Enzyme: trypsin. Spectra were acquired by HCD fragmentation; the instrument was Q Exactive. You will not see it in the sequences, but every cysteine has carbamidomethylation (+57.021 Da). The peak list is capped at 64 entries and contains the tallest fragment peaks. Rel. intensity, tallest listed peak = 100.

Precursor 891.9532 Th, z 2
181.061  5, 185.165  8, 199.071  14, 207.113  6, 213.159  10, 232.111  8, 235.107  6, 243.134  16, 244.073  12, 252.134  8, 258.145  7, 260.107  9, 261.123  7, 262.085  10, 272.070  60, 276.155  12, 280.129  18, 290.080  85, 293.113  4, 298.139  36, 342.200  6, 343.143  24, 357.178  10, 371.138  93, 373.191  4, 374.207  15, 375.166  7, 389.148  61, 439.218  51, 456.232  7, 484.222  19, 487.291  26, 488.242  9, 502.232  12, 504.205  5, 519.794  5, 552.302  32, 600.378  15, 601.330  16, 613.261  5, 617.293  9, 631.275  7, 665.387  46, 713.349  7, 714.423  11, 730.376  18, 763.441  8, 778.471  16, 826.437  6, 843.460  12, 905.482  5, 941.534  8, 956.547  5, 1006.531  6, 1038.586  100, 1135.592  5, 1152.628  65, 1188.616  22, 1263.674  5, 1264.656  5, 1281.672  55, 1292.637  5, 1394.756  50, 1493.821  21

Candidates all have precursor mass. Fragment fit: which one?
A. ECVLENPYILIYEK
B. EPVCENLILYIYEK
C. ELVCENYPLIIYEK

Answer: A

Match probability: 99%
Marked peaks: y2 at 276.16, y3 at 439.22, y4 at 552.30, y5 at 665.39, y6 at 778.47, y7 at 941.53, y8 at 1038.59, y8^2+ at 519.79, y9 at 1152.63, y10 at 1281.67, y11 at 1394.76, y12 at 1493.82, b2 at 290.08, b3 at 389.15, b4 at 502.23, b5 at 631.28, y2-18 at 258.15, y9-17 at 1135.59, b2-18 at 272.07, b3-18 at 371.14, b4-18 at 484.22, b5-18 at 613.26, a2 at 262.09, internal-VL-28 at 185.17, internal-VL at 213.16, internal-CV-28 at 232.11, internal-LE at 243.13, internal-CV at 260.11, internal-PY at 261.12, internal-YE at 293.11, internal-VLE at 342.20, internal-LEN at 357.18, internal-CVL at 373.19, internal-PYI at 374.21, internal-NPY at 375.17, internal-PYIL at 487.29, internal-ENPY at 504.21, internal-PYILI at 600.38, internal-PYILIY at 763.44